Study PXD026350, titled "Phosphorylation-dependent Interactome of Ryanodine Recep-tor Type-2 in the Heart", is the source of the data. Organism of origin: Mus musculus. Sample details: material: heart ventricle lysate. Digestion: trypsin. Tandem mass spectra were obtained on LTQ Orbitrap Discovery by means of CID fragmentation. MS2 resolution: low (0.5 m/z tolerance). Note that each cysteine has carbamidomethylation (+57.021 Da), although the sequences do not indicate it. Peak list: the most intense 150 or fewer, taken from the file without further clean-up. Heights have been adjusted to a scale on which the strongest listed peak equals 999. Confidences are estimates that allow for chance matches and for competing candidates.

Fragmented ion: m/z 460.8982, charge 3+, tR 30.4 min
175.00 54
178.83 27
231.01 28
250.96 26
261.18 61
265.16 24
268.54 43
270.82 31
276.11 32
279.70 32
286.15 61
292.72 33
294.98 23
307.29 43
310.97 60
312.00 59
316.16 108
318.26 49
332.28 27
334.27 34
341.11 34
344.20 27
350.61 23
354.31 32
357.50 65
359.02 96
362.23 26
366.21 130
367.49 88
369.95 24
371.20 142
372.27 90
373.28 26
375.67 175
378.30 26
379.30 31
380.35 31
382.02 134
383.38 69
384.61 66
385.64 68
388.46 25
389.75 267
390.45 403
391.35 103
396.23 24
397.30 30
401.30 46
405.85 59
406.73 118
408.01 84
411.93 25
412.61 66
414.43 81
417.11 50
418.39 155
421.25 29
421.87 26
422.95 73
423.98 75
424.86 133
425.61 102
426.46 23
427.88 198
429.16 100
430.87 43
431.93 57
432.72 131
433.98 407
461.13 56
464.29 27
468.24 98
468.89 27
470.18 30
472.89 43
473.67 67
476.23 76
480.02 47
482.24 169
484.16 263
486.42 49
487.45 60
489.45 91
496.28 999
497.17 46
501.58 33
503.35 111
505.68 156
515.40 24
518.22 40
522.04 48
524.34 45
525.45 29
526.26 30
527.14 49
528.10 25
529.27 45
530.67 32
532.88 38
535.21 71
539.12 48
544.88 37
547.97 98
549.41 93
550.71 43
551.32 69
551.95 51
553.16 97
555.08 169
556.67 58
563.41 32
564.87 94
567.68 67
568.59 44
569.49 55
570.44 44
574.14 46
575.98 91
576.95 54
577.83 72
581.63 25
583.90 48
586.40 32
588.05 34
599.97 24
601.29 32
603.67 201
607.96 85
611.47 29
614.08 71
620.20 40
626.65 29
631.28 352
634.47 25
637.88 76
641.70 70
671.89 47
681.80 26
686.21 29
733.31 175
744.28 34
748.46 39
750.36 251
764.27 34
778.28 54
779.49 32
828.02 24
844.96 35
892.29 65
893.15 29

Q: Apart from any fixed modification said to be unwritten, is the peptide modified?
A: Yes, record oxidation on M5 and oxidation on M6.

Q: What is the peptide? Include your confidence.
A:
#1 RVDLM[+15.9949]M[+15.9949]NVNTR: almost certain

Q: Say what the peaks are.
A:
- b8^2, 496.28
- b5, 631.28
- b6^2, 389.75
- b4, 484.16
- y6, 750.36
- y6^2, 375.67
- y8^2, 505.68
- b3, 371.20
- b5^2, 316.16
- b9^2, 553.16
- y4, 489.45

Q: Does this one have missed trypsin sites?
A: Total missed: 1 (after R1).

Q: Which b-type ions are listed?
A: b3, b4, b5, b6, b8 and b9.